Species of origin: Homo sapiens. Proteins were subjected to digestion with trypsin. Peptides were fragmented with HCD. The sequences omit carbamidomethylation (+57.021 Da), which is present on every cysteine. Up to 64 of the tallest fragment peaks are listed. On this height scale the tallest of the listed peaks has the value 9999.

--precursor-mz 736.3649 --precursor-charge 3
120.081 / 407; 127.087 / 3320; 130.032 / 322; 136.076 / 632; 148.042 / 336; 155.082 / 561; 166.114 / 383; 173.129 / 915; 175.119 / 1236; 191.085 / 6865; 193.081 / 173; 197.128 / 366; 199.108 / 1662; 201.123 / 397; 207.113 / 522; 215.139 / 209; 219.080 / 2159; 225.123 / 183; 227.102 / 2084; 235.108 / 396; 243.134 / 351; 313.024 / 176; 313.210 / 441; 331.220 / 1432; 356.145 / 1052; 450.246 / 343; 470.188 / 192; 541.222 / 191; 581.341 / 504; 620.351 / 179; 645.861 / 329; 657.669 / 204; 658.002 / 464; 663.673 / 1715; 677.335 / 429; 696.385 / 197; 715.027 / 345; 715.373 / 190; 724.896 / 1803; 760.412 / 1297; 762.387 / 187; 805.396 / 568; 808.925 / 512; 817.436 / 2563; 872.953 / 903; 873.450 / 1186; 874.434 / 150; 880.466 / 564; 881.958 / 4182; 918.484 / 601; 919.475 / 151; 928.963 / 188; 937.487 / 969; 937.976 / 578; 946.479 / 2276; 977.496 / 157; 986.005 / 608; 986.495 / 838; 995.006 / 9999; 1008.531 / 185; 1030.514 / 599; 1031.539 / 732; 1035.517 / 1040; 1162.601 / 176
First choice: M[Oxidation]APEENAGTELLLQSFERR (99%)
Mods: oxidation on M1
Monoisotopic mass: 2206.0688 Da
Precursor mass error: +1.8 ppm
Source protein: Protein-lysine N-methyltransferase EEF2KMT (EEF2KMT, Q96G04)
Residues: 1-19
Protein's organism: Homo sapiens
Observed mass: 2206.073 Da
Fragment annotation: 995.006: y17^2, 191.085: a2, 881.958: y15^2, 817.436: y14^2, 946.479: y16^2, 219.080: b2, 227.102: int PE, 724.896: y12^2, 663.673: y17^3, 199.108: int PE-CO, 331.220: y2, 760.412: y13^2, 175.119: y1, 873.450: y15-NH3^2, 356.145: int PEE, 872.953: y15-H2O^2, 986.495: y17-NH3^2, 986.005: y17-H2O^2, 918.484: y7-NH3, 1030.514: y18^2, 805.396: y6-NH3, 155.082: b2-CH4SO, 207.113: int SF-CO, 808.925: y14-NH3^2, 581.341: y9^2, 313.210: y2-H2O, 677.335: y5-NH3, 120.081: imm. F, 235.108: int SF, 166.114: y2^2, 243.134: int EL, 715.027: precursor-CH4SO^3, 645.861: y10^2, 215.139: int EL-CO, 696.385: y11^2, 470.188: int PEEN, 541.222: int PEENA, 225.123: int EL-H2O